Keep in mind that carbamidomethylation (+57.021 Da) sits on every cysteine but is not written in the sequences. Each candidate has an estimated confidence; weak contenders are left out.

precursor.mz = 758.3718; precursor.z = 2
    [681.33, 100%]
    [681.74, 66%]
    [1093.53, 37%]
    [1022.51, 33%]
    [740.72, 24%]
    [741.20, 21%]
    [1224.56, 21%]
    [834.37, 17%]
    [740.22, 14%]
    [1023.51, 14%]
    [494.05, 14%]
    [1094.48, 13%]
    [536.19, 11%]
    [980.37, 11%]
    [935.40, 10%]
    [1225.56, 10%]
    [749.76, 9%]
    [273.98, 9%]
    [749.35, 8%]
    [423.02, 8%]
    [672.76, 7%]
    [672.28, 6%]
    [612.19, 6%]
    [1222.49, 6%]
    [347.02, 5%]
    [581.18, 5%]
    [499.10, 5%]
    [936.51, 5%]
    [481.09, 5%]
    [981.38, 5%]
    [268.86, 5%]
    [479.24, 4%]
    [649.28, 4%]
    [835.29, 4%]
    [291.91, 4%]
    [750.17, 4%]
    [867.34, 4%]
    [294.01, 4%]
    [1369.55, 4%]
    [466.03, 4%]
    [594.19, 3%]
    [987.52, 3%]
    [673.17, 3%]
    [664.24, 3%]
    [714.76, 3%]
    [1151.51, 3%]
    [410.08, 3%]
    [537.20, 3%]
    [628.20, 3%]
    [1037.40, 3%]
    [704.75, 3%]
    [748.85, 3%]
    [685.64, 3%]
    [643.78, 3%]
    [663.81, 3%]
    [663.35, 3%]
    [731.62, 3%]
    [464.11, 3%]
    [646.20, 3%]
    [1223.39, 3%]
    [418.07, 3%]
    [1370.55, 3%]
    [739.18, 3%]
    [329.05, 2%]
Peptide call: GPHMASTGQIGNAFK - secure, 99%
Modifications: none | Calculated monoisotopic mass: 1514.7300 Da | Precursor mass error: -0.6 ppm | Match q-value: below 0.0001 | Neutral mass: 1514.729 Da | Order taken from the database: G1-P2
Explained peaks:
y13(2+): 681.33
y11: 1093.53
y10: 1022.51
y12: 1224.56
y8: 834.37
y10 isotope: 1023.51
b5: 494.05
y11 isotope: 1094.48
y5: 536.19
b10: 980.37
y9: 935.40
y12 isotope: 1225.56
b3-18: 273.98
prec-18(2+): 749.35
b4: 423.02
b13: 1222.49
b6: 581.18
y9 isotope: 936.51
b10 isotope: 981.38
y4: 479.24
y6: 649.28
y8 isotope: 835.29
b9: 867.34
y2: 294.01
b14: 1369.55
b7-18: 664.24
b12: 1151.51
y5 isotope: 537.20
b11: 1037.40
b13 isotope: 1223.39
b14 isotope: 1370.55
b8: 739.18

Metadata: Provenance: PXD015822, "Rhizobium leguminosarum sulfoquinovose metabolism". Sampled organism(s): Rhizobium cf. leguminosarum. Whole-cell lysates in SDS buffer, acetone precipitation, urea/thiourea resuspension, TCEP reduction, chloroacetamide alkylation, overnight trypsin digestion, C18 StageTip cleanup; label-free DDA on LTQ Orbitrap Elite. Peptides were generated by digestion with trypsin. Data were collected with CID fragmentation on LTQ Orbitrap Elite. Low-resolution MS/MS; allow 0.5 m/z on fragment masses.